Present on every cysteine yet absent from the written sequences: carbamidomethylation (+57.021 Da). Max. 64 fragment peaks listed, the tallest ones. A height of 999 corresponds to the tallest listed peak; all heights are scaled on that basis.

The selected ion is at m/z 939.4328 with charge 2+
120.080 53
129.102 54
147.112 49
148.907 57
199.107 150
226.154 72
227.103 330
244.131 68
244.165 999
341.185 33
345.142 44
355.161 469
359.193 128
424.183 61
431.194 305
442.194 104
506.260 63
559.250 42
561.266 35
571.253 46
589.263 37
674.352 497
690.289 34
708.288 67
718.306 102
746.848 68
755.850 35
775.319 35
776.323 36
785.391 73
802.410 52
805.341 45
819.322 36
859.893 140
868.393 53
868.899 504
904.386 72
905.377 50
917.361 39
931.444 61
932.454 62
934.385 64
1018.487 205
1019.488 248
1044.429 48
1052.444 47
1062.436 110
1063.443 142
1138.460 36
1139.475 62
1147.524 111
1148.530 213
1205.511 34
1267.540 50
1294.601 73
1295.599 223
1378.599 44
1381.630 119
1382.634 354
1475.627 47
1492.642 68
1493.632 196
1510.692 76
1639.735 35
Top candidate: AAPEQSFESEQPAFDPK
Reliability: high, 98%
Modified residues: none
Calculated monoisotopic mass: 1876.8479 Da
Intensity explained: 54%
Cleavages seen: 12 of 16
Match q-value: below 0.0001
Taxon: Pisum sativum
Neutral mass: 1876.851 Da
Order taken from the database: P3-Q5, P12-A13
Annotation: y2 (244.165), y6 (674.352), internal-PEQ (355.161), internal-PAFD (431.194), y9 13C (1019.488), y9 (1018.487), y15-NH3++ (859.893), y3 (359.193), y12 (1381.630), y10 (1147.524), internal-PEQS (442.194), internal-PEQSFE (718.306), y7-NH3 (785.391), y11 (1294.601), y2-H2O (226.154), y13-NH3 (1492.642), y4 (506.260), y8 13C (932.454), y8 (931.444), y1-H2O (129.102), Imm-F (120.080), y15++ (868.393), y7 (802.410), y1 (147.112), internal-EQS (345.142), internal-PEQSF (589.263), y3-H2O (341.185)

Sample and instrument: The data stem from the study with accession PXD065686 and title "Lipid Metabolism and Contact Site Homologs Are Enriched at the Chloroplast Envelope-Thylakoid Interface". The sample material stems from Lathyrus oleraceus. Conditions of this sample: material: chloroplast membrane fraction; extract: sucrose gradient membrane fraction, in-gel tryptic digest. The proteins were cleaved with trypsin. The peptides were measured on Orbitrap Eclipse.